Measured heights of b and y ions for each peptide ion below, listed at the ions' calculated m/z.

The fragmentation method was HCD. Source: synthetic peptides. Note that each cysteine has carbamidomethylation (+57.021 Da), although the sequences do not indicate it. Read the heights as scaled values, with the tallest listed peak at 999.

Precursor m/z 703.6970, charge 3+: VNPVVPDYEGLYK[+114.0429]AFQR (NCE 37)
[1600.775,579] = y(12) / [1503.723,220] = y(11) / [1388.696,320] = y(10) / [1225.632,340] = y(9) / [1096.590,879] = y(8) /
[1039.568,260] = y(7) / [948.486,50] = y(15)^2 / [926.484,999] = y(6) / [850.426,220] = y(13)^2 / [800.891,260] = y(12)^2 /
[763.421,709] = y(5) / [752.365,90] = y(11)^2 / [694.852,90] = y(10)^2 / [521.283,909] = y(4) / [463.746,180] = y(6)^2 /
[450.246,360] = y(3) / [410.240,120] = b(4) / [382.214,50] = y(5)^2 / [311.171,250] = b(3) / [303.178,150] = y(2) /
[214.119,529] = b(2) / [175.119,360] = y(1)

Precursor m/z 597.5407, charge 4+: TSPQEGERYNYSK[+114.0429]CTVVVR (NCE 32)
[1062.572,140] = y(8) / [1051.508,639] = y(16)^2 / [987.479,949] = y(15)^2 / [975.540,150] = y(7) / [922.957,440] = y(14)^2 /
[829.925,70] = y(12)^2 / [733.692,859] = y(17)^3 / [733.403,999] = y(6) / [701.341,60] = y(16)^3 / [573.372,939] = y(5) /
[543.241,50] = b(5) / [531.790,60] = y(8)^2 / [488.274,140] = y(7)^2 / [472.324,669] = y(4) / [373.256,849] = y(3) /
[367.205,80] = y(6)^2 / [274.187,190] = y(2) / [189.087,649] = b(2) / [175.119,330] = y(1)

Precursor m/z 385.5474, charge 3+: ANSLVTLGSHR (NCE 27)
[882.516,30] = y(8) / [769.432,320] = y(7) / [670.363,839] = y(6) / [569.315,639] = y(5) / [485.272,90] = b(5) /
[456.231,999] = y(4) / [441.761,40] = y(8)^2 / [399.210,100] = y(3) / [386.203,440] = b(4) / [335.685,190] = y(6)^2 /
[312.178,70] = y(2) / [285.161,140] = y(5)^2 / [273.119,100] = b(3) / [228.619,60] = y(4)^2 / [186.087,250] = b(2) /
[175.119,230] = y(1)

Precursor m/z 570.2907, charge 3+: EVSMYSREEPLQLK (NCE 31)
[856.477,10] = y(7) / [790.411,30] = y(13)^2 / [740.877,959] = y(12)^2 / [697.361,240] = y(11)^2 / [631.841,999] = y(10)^2 /
[598.392,220] = y(5) / [550.309,380] = y(9)^2 / [506.793,20] = y(8)^2 / [501.340,30] = y(4) / [388.255,50] = y(3) /
[299.700,50] = y(5)^2 / [260.197,160] = y(2) / [229.118,90] = b(2) / [147.113,140] = y(1)

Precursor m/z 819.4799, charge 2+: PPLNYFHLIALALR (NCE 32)
[1540.900,80] = y(13) / [1443.847,100] = y(12) / [1350.757,40] = b(12) / [1330.763,200] = y(11) / [1279.720,20] = b(11) /
[1216.720,190] = y(10) / [1166.636,40] = b(10) / [1095.599,40] = b(9) / [1053.657,400] = y(9) / [982.515,80] = b(8) /
[906.588,470] = y(8) / [869.430,70] = b(7) / [770.954,999] = y(13)^2 / [769.529,230] = y(7) / [732.372,70] = b(6) /
[722.427,100] = y(12)^2 / [675.882,50] = b(12)^2 / [665.885,120] = y(11)^2 / [656.445,220] = y(6) / [640.364,50] = b(11)^2 /
[585.303,110] = b(5) / [583.821,150] = b(10)^2 / [548.303,50] = b(9)^2 / [543.361,180] = y(5) / [491.761,60] = b(8)^2 /
[472.324,50] = y(4) / [453.798,20] = y(8)^2 / [435.219,20] = b(7)^2 / [422.240,140] = b(4) / [359.240,70] = y(3) /
[308.197,100] = b(3) / [288.203,10] = y(2) / [195.113,30] = b(2) / [175.119,180] = y(1)

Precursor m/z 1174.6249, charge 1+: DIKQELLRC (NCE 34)
[1059.598,999] = y(8) / [996.584,460] = b(8) / [946.514,90] = y(7) / [840.483,130] = b(7) / [818.419,70] = y(6) /
[727.398,200] = b(6) / [690.360,90] = y(5) / [614.314,300] = b(5) / [561.318,470] = y(4) / [485.272,220] = b(4) /
[448.234,100] = y(3) / [357.213,80] = b(3) / [335.150,150] = y(2) / [229.118,30] = b(2) / [179.048,40] = y(1)

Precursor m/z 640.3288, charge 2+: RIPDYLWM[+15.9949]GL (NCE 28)
[1148.556,110] = b(9) / [1091.534,240] = b(8) / [1010.465,90] = y(8) / [944.499,759] = b(7) / [798.385,10] = y(6) /
[758.420,999] = b(6) / [645.336,260] = b(5) / [635.322,30] = y(5) / [574.781,110] = b(9)^2 / [546.271,300] = b(8)^2 /
[522.238,200] = y(4) / [482.272,170] = b(4) / [472.753,180] = b(7)^2 / [379.713,50] = b(6)^2 / [336.159,490] = y(3) /
[270.192,220] = b(2) / [189.123,230] = y(2) / [132.102,60] = y(1)

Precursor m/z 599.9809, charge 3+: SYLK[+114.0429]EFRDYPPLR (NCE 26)
[1316.627,10] = b(9) / [855.952,40] = y(12)^2 / [774.420,999] = y(11)^2 / [760.399,40] = y(6) / [735.367,30] = b(5) /
[717.878,549] = y(10)^2 / [707.344,20] = b(10)^2 / [658.817,90] = b(9)^2 / [645.372,40] = y(5) / [606.325,20] = b(4) /
[596.809,210] = y(9)^2 / [577.285,20] = b(8)^2 / [532.288,150] = y(8)^2 / [519.772,30] = b(7)^2 / [482.309,180] = y(4) /
[458.754,40] = y(7)^2 / [385.256,20] = y(3) / [364.187,50] = b(3) / [251.103,220] = b(2) / [241.658,30] = y(4)^2 /
[175.119,20] = y(1)

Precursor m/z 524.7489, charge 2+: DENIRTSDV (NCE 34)
[931.412,390] = b(8) / [816.385,160] = b(7) / [804.421,999] = y(7) / [729.353,50] = b(6) / [690.378,380] = y(6) /
[628.305,160] = b(5) / [577.294,669] = y(5) / [472.204,30] = b(4) / [466.209,20] = b(8)^2 / [421.193,40] = y(4) /
[359.120,340] = b(3) / [320.145,20] = y(3) / [245.077,869] = b(2) / [233.113,390] = y(2) / [118.086,549] = y(1)

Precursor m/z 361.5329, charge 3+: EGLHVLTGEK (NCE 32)
[646.377,131] = y(6) / [547.309,210] = y(5) / [477.274,26] = y(9)^2 / [437.214,53] = b(4) / [434.225,999] = y(4) /
[392.222,368] = y(7)^2 / [333.177,894] = y(3) / [276.155,210] = y(2) / [217.616,53] = y(4)^2 / [187.071,131] = b(2) /
[147.113,815] = y(1)

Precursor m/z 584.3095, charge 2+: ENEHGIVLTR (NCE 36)
[924.526,90] = y(8) / [795.484,280] = y(7) / [779.368,20] = b(7) / [680.300,30] = b(6) / [658.425,999] = y(6) /
[601.403,160] = y(5) / [567.216,50] = b(5) / [519.788,30] = y(9)^2 / [510.194,30] = b(4) / [488.319,260] = y(4) /
[462.767,30] = y(8)^2 / [398.245,370] = y(7)^2 / [389.251,130] = y(3) / [373.135,20] = b(3) / [276.167,70] = y(2) /
[244.093,80] = b(2) / [175.119,160] = y(1)